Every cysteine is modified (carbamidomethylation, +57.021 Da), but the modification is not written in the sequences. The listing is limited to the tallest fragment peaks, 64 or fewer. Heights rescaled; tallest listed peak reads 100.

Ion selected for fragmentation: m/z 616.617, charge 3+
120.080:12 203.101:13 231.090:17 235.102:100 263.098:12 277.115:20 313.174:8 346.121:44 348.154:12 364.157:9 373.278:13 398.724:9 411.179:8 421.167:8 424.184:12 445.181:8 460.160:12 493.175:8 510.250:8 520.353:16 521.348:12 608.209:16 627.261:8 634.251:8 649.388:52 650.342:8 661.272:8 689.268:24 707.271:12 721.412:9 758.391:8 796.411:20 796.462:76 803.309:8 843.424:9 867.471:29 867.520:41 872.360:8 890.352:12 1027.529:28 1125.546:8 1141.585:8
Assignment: DFTEDVNCAFEFLLK
Conf.: firm, 99%
Modifications: only the fixed ones
Molecular formula: C84H122N18O27S
Explained intensity: 71%
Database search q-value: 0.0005
Order taken from the database: D1-F2, L13-K15
Fragment ions: immonium F = 120.080 | a2 = 235.102 | b2 = 263.098 | int FE = 277.115 | int TED = 346.121 | int AFE = 348.154 | b3 = 364.157 | y3 = 373.278 | y6^2 = 398.724 | int FEF = 424.184 | int VNCA = 445.181 | b4 = 493.175 | y4 = 520.353 | b5 = 608.209 | y5 = 649.388 | b6-H2O = 689.268 | b6 = 707.271 | y6 = 796.462 | b7-H2O = 803.309 | y7 = 867.520 | y8 = 1027.529 | y9 = 1141.585

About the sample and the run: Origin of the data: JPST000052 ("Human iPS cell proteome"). In terms of species, the sample is from Homo sapiens. Sample details: strain: 201B7 (induced pluripotent stem cell line); material: cells. The digesting enzyme was trypsin. MS used: TripleTOF 5600.